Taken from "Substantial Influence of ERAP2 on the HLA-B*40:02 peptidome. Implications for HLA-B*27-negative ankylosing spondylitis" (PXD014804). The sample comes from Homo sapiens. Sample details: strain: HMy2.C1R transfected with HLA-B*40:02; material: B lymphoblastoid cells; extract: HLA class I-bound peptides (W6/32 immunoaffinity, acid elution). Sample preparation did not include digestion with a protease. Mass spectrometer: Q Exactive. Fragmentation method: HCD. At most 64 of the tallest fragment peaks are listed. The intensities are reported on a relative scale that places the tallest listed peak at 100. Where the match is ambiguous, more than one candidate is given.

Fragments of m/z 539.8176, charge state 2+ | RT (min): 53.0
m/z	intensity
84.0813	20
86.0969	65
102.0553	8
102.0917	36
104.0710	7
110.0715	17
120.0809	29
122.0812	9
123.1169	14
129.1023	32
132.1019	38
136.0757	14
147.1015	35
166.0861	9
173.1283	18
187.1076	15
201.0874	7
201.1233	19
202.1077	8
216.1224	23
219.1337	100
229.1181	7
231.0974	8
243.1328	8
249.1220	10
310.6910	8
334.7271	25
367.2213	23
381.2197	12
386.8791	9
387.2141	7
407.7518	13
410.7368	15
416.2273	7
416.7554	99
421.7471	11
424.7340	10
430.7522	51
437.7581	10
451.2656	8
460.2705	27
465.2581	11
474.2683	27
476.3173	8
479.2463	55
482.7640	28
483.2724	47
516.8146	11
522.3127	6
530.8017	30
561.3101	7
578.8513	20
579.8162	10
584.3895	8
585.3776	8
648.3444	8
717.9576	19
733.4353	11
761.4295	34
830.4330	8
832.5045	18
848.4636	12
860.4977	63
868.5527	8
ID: FERKSIVSL (almost certain)
Calculated monoisotopic mass: 1077.6182 Da
Mass error: +2.2 ppm
Explained intensity: 40%
Backbone bonds with an ion: 5 of 8
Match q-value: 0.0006
From protein: Protein PRR14L (PRR14L, Q5THK1)
Location: 567-575
Protein's organism: Homo sapiens
Fragment assignments: {"132.1019": "y(1) +L", "219.1337": "y(2) +S", "561.3101": "b(4)", "648.3444": "b(5) +S", "761.4295": "b(6) +I", "381.2197": "b(6)^2", "860.4977": "b(7) +V", "430.7522": "b(7)^2", "474.2683": "b(8)^2 +S", "201.1233": "y(2)-H2O", "421.7471": "b(7)-H2O^2", "465.2581": "b(8)-H2O^2", "249.1220": "a(2)", "733.4353": "a(6)", "832.5045": "a(7)", "84.0813": "immonium K-NH3", "86.0969": "immonium L/I", "102.0553": "immonium E", "120.0809": "immonium F"}